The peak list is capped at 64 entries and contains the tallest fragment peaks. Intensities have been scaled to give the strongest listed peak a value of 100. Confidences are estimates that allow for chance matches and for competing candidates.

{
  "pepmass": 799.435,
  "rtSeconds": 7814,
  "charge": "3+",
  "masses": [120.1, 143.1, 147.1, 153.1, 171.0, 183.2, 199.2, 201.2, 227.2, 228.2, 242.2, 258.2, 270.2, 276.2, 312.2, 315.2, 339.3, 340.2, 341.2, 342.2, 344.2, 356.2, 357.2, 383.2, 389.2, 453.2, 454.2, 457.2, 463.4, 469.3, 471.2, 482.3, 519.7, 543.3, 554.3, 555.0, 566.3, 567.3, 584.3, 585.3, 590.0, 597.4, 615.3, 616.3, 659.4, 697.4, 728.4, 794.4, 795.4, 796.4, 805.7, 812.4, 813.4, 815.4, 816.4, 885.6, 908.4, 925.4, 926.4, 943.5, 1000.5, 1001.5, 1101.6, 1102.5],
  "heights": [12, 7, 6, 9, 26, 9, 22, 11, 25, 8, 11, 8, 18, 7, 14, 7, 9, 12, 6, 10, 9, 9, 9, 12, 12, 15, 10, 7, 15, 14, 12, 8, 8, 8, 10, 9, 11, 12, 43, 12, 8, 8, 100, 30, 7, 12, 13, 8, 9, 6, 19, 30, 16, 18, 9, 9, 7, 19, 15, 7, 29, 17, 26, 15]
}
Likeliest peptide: (ac)-AGVSNLLDILSAVTGQSIPELEK 0.85 / something unlisted 0.15
Formula: C105H178N26O37
Calculated mass: 2395.2846 Da
Backbone bonds with an ion: 16 of 22
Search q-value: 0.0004
Measured neutral mass: 2395.283 Da
Stretches of unproven order: A1-G2, I9-V13, P19-E20
Peak assignments:
* 143.1 = a2
* 147.1 = y1
* 153.1 = b2-H2O
* 171.0 = b2
* 242.2 = a3
* 258.2 = y2-H2O
* 270.2 = b3
* 276.2 = y2
* 357.2 = b4
* 389.2 = y3
* 453.2 = b5-H2O
* 471.2 = b5
* 554.3 = b11-H2O^2
* 566.3 = b6-H2O
* 567.3 = b6-NH3
* 584.3 = b6
* 585.3 = b6+i
* 590.0 = b12-H2O^2
* 597.4 = y5-H2O
* 615.3 = y5
* 616.3 = y5+i
* 697.4 = b7
* 728.4 = y6
* 794.4 = b8-H2O
* 795.4 = b8-NH3
* 812.4 = b8
* 813.4 = b8+i
* 815.4 = y7
* 816.4 = y7+i
* 908.4 = b9-NH3
* 925.4 = b9 or y8-H2O
* 943.5 = y8
* 1000.5 = y9
* 1001.5 = y9+i
* 1101.6 = y10
* 1102.5 = y10+i

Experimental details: The sample: organism: Salmonella enterica serovar Typhimurium; material: cells; medium: M9CA medium with glucose. For digestion, trypsin was used. The measurements were made on Orbitrap Fusion Lumos. Fragment tolerance: 0.5 m/z.